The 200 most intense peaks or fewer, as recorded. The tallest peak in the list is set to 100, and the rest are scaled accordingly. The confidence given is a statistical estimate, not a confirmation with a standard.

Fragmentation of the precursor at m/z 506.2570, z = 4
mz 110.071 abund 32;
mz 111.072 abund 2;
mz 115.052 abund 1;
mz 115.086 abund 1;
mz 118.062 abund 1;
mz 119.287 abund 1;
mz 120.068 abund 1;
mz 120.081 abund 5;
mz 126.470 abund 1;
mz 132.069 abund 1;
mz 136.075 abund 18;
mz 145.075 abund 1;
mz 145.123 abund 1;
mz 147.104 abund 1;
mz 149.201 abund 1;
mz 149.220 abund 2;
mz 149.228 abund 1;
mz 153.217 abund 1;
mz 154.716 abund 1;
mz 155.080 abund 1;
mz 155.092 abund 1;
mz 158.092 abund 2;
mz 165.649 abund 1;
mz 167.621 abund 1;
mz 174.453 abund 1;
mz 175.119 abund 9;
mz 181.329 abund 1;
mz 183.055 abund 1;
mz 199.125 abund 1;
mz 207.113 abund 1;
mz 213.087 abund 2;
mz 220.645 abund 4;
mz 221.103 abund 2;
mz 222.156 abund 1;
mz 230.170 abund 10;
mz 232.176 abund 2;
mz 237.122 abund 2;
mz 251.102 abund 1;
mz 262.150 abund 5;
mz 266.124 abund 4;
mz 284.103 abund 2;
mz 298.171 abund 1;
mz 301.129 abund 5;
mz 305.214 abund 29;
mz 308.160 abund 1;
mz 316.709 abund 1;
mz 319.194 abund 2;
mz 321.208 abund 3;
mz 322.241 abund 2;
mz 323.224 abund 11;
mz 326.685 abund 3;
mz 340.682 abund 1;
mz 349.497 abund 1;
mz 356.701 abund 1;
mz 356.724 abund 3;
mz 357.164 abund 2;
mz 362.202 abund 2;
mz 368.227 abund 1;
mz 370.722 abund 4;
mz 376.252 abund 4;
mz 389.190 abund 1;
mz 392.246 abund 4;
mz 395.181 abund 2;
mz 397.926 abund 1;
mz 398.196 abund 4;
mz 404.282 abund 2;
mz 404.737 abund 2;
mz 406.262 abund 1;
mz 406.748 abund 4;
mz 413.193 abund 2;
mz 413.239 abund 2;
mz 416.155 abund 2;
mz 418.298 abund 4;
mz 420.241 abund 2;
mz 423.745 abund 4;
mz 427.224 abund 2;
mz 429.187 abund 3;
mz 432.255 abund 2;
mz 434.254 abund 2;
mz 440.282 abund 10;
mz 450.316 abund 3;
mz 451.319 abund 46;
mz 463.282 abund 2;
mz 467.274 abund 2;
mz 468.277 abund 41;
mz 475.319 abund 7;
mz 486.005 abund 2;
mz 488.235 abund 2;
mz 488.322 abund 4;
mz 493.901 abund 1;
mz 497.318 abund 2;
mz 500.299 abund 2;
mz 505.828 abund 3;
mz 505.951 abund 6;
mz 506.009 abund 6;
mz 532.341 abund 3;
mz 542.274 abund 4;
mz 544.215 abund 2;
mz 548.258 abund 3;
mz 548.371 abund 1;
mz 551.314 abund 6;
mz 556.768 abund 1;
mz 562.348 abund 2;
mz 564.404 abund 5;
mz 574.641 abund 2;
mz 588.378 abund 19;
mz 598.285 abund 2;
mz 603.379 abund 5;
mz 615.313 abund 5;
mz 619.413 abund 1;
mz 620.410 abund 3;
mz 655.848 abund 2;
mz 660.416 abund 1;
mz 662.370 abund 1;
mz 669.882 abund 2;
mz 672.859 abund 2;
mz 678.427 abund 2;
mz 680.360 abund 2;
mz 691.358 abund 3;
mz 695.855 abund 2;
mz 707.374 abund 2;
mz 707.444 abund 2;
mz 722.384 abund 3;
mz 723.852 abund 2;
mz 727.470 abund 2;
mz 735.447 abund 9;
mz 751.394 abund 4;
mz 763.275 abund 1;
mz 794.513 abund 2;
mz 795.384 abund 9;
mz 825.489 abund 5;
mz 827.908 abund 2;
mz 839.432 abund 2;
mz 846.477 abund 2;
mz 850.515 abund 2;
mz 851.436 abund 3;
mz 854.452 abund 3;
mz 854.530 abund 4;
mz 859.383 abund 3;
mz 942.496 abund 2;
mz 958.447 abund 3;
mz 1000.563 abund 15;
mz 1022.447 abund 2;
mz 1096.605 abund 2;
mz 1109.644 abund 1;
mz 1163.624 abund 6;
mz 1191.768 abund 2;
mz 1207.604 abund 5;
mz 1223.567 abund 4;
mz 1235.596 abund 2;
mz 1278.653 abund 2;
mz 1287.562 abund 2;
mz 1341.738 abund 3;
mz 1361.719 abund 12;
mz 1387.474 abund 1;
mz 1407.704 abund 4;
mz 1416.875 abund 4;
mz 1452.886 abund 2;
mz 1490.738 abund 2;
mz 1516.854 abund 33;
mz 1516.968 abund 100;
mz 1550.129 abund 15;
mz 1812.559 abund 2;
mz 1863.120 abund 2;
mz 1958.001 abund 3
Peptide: (tmtpro)-YM(ox)EDYHQFHK(tmtpro)
Certainty: 99%
PTMs: a TMTpro tag on the N-terminus, oxidation on M2 and a TMTpro tag on K10 | Precursor mass error: +1.3 ppm | Cleavages seen: 9 of 9 | Residues whose order the peaks leave open: none
Explained peaks: immonium H (110.07), immonium F (120.08), immonium Y (136.08), cleaved tag (305.21), y3++ (368.23), HQF internal (413.19), DYH internal (416.16), y4-NH3++ (423.75), YHQ internal (429.19), y4++ (432.26), a1 (440.28), y1 (451.32), b1 (468.28), DYHQ internal (544.22), b2-CH4SO (551.31), y2 (588.38), b2 (615.31), b3-CH4SO (680.36), y3 (735.45), b4-CH4SO (795.38), y4-NH3 (846.48), b4 (859.38), b5-CH4SO (958.45), y5 (1000.56), b5 (1022.45), y6 (1163.62), b7-CH4SO (1223.57), y7 (1278.65), b7 (1287.56), y8 (1407.70), y9-CH4SO (1490.74)

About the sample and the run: The sample is from Mus musculus. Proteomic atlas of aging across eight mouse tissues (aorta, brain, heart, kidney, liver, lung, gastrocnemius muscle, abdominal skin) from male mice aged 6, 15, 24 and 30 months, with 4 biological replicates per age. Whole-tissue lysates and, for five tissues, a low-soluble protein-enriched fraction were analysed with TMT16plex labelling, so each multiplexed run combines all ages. Sample conditions: strain: C57BL/6J; genotype: wild type; mixed in run: ages 6, 15, 24 and 30 months. The protein sample was treated with trypsin for digestion. The instrument in this experiment was Orbitrap Fusion Lumos.